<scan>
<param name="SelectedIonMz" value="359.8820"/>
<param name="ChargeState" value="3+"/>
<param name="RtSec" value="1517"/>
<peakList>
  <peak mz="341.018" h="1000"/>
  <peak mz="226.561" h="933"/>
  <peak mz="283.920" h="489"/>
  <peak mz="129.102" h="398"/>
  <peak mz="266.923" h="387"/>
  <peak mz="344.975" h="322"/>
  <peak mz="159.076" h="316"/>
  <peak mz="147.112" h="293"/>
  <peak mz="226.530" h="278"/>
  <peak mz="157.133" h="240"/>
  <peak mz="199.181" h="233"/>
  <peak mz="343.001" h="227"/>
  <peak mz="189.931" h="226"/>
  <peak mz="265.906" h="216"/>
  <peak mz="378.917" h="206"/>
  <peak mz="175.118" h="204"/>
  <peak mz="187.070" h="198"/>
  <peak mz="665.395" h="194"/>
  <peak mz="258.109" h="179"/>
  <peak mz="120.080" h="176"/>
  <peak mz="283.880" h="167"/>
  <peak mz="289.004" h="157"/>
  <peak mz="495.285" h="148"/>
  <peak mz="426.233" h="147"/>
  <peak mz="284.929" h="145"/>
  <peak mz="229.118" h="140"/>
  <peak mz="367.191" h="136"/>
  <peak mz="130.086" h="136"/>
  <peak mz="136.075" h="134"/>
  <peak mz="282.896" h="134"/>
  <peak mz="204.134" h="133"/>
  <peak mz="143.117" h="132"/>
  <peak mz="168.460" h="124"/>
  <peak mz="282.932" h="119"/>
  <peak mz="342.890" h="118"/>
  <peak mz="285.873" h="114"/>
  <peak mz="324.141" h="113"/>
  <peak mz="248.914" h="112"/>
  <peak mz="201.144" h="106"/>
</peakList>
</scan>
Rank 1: LIDAAVKYGK, probability 99%
Modified residues: none
Formula: C50H84N12O14
Calculated monoisotopic mass: 1076.6230 Da
Explained intensity: 20%
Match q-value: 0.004
Order not shown by the fragments: D3-A4, A5-V6, K7-Y8
Assignments: y1 147.112, y2 204.134, y4 495.285, y6 665.395, y8++ 426.233, y1-H2O 129.102, y1-NH3 130.086, a2 199.181, Imm-Y 136.075

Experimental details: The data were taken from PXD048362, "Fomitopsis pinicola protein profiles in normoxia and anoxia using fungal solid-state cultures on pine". The sample was prepared from Fomitopsis pinicola. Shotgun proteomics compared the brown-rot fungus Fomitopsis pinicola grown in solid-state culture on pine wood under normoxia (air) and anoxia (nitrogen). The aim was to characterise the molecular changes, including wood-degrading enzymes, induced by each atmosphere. Cleaved with trypsin. Which instrument? Orbitrap Exploris 480.